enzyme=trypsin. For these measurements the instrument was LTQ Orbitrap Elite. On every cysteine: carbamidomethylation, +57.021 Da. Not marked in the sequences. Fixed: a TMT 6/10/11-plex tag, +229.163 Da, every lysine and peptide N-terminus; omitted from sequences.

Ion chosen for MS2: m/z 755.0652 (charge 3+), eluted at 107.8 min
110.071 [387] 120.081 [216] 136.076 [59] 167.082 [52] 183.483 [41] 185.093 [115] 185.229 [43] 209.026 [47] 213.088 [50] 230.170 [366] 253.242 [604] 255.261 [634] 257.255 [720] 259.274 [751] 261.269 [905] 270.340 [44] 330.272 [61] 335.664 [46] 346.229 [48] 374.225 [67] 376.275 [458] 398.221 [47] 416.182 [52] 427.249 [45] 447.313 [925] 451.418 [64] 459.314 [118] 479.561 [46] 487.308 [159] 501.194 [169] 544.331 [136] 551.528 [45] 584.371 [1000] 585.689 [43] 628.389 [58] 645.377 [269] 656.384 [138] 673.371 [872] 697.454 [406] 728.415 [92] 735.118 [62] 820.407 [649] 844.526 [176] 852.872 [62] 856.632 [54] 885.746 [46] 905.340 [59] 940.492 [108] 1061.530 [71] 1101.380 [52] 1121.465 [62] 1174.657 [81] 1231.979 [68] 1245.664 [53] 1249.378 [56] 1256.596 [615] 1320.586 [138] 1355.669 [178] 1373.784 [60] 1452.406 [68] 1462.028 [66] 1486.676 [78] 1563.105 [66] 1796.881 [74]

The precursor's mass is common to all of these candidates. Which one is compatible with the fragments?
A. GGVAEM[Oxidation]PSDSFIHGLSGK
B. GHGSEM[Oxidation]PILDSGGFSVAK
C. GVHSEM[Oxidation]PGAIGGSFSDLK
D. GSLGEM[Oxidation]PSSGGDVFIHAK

D. The b and y ions that match come to 3 for A, 2 for B, 1 for C and 11 for D.

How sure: 0.99
Assigned peaks: y3 = 584.371, y2 = 447.313, b5 = 673.371, b6 = 820.407, b12-CH4SO = 1256.596, y1 = 376.275, y4 = 697.454, Imm-H = 110.071, intact tag = 230.170, a5 = 645.377, Imm-F = 120.081, b13-CH4SO = 1355.669, y5 = 844.526, internal PSSGGD = 501.194, b3 = 487.308, b12 = 1320.586, b4 = 544.331, a3 = 459.314, internal PS = 185.093, b8-CH4SO = 940.492, b2 = 374.225, internal PS-H2O = 167.082, a2 = 346.229, internal FIH = 398.221